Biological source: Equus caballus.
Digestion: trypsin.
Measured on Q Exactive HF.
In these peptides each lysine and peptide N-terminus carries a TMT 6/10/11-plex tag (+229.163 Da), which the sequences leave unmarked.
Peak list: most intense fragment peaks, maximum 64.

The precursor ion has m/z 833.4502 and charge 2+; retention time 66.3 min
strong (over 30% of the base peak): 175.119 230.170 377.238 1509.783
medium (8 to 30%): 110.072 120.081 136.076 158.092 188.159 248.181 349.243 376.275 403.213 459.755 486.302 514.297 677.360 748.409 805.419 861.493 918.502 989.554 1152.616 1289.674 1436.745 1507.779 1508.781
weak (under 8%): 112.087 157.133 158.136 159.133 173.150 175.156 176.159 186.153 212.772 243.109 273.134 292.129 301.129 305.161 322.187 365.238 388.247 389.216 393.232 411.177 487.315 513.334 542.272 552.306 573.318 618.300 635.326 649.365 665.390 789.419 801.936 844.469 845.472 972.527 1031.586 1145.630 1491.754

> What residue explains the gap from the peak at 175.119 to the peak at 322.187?
The interval measures 147.068 and matches phenylalanine (F), residue mass 147.068.

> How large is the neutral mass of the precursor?
1664.886 Da, calculated as (m/z − 1.00728) × 2.

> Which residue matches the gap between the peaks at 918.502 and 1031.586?
The step is 113.084; leucine or isoleucine (L/I) has residue mass 113.084 and matches it.

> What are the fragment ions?
110.072 is imm. H, 112.087 is imm. R-17, 120.081 is imm. F, 136.076 is imm. Y, 158.092 is y1-17, 175.119 is y1, 230.170 is tag ion, 243.109 is int(NQ), 273.134 is int(HY-28), 292.129 is int(YQ), 301.129 is int(HY), 305.161 is y2-17, 322.187 is y2, 349.243 is a1, 377.238 is b1, 459.755 is b5^2, 486.302 is a2, 514.297 is b2, 542.272 is int(HYQI), 573.318 is b7^2, 618.300 is y5-17, 635.326 is y5, 649.365 is a3, 677.360 is b3, 748.409 is y6, 805.419 is b4, 844.469 is y7-17, 861.493 is y7, 918.502 is b5, 972.527 is y8-17, 989.554 is y8, 1031.586 is b6, 1145.630 is b7, 1152.616 is y9, 1289.674 is y10

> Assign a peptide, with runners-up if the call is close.
FHYQILNQAFR (confident)

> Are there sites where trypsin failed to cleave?
Missed cleavages: none.

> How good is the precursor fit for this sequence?
Theoretical m/z 833.4568; mass error -7.9 ppm.

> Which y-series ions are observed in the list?
y1, y2, y5, y6, y7, y8, y9 and y10.